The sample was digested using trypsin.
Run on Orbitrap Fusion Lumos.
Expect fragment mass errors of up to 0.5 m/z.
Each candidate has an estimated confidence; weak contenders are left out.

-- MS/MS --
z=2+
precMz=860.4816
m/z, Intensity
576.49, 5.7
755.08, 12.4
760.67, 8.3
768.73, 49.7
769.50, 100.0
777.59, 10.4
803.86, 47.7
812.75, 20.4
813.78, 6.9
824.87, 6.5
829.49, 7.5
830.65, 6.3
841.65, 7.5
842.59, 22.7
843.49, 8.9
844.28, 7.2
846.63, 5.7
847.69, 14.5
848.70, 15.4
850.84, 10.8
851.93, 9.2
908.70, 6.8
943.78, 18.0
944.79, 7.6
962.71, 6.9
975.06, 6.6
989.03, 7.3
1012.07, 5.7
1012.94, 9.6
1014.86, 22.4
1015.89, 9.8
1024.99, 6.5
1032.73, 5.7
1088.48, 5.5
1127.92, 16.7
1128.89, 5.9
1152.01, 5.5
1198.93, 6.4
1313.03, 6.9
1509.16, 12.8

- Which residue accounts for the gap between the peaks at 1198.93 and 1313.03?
  Spacing 114.10 -> asparagine (N), residue mass 114.04.

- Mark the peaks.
  y15^2+ (803.86), y9 (1014.86), y7 (812.75), y8 (943.78), y10 (1127.92), y14 (1509.16), y14^2+ (755.08), b8 (777.59), y9 isotope (1015.89), b8-17 (760.67), y8 isotope (944.79), y12 (1313.03), y7 isotope (813.78), b9 (908.70), y11 (1198.93), y10 isotope (1128.89), b6-17 (576.49)

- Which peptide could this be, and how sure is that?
  NPPVNALAMPVLWGLK
Certainty: very strong

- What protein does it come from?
  Uncharacterized protein (SELMODRAFT_168461, D8R530), residues 22 to 37 (shared; other genes: 1).

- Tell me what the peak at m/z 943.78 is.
  At m/z 943.78 the ion is y8, which denotes the last 8 residues (MPVLWGLK), charge 1+.

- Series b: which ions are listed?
  b8 and b9.